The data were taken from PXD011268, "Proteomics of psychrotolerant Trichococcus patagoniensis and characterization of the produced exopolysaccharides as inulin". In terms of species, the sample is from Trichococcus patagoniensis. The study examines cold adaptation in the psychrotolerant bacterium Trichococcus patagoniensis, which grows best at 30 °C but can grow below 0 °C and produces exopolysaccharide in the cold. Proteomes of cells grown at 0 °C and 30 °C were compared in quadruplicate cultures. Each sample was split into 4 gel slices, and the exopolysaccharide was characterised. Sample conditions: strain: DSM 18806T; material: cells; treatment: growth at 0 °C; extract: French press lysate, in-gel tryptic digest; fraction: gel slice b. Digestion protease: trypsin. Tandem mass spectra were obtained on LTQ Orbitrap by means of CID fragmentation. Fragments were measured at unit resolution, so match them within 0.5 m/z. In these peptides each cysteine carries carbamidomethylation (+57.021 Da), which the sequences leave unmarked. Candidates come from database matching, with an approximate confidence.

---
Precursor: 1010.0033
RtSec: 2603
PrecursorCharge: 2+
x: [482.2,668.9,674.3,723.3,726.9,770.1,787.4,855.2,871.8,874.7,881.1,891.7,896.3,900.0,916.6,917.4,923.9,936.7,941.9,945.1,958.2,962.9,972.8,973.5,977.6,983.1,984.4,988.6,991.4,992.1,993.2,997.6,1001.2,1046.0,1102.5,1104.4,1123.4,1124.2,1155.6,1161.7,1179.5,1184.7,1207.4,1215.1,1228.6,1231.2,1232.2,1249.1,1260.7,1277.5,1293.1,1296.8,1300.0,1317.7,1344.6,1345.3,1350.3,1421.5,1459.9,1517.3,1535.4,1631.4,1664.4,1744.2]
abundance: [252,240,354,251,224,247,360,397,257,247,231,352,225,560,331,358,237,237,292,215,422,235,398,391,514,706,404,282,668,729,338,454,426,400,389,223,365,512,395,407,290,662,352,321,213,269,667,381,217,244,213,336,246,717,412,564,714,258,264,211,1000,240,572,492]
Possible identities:
1. AVALENATM[Oxidation]EWIDGNLGAK 99%
Chemical formula: C87H139N23O30S
Calculated mass: 2017.9779 Da
Mass error: +7.0 ppm
Explained intensity: 24%
Bond coverage: 11 of 18
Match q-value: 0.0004
From protein: Iron-regulated ABC transporter membrane component SufB (C8U37_11210, A0A2T5IIW4)
Observed mass: 2017.992 Da
Order taken from the database: A1-L4, D13-G14, L16-K19
Fragment assignments:
668.9 → b7
770.1 → b8
1046.0 → b10
1102.5 → y10
1231.2 → y11-H2O
1232.2 → b11
1345.3 → b12
1350.3 → y12
1421.5 → y13
1517.3 → b14
1535.4 → y14
1631.4 → b15
1664.4 → y15